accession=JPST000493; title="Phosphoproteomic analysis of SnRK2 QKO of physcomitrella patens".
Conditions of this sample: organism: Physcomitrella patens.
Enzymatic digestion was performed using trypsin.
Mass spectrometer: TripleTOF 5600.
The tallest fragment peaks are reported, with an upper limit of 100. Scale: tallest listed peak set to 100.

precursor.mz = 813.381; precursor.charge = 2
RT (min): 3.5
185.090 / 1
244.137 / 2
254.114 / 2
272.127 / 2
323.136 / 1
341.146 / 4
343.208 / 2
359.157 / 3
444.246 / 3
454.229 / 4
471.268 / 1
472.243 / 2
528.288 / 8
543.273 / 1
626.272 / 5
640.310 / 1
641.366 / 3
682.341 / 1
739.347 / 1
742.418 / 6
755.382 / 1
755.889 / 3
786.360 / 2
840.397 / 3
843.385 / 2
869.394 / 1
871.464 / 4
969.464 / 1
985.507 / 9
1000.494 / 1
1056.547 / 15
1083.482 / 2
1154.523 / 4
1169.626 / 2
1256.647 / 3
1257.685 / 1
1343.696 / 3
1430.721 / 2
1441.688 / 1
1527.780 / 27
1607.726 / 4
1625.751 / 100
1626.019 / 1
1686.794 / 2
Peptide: PSSSIANETIGQVS(+79.97)R
Estimated confidence: 99%
Other candidates: none in contention
Molecular formula: C63H109N20O28P; Theoretical neutral mass: 1624.7458 Da; Explained intensity: 81%; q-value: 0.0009
Explained peaks:
b2: 185.09
y2-H3PO4: 244.14
b3-H2O: 254.11
b3: 272.13
b4-H2O: 341.15
y3-H3PO4: 343.21
b4: 359.16
a5: 444.25
b5-H2O: 454.23
y4-H3PO4: 471.27
b5: 472.24
y5-H3PO4: 528.29
b6: 543.27
y5: 626.27
y6-H3PO4: 641.37
y6: 739.35
y7-H3PO4: 742.42
b8: 786.36
y7: 840.40
b9-H2O: 869.39
y8-H3PO4: 871.46
y9-H3PO4: 985.51
b10: 1000.49
y10-H3PO4: 1056.55
y9: 1083.48
y10: 1154.52
y11-H3PO4: 1169.63
y12-H3PO4: 1256.65
y13-H3PO4: 1343.70
y14-H3PO4: 1430.72
y13: 1441.69
p: 1625.75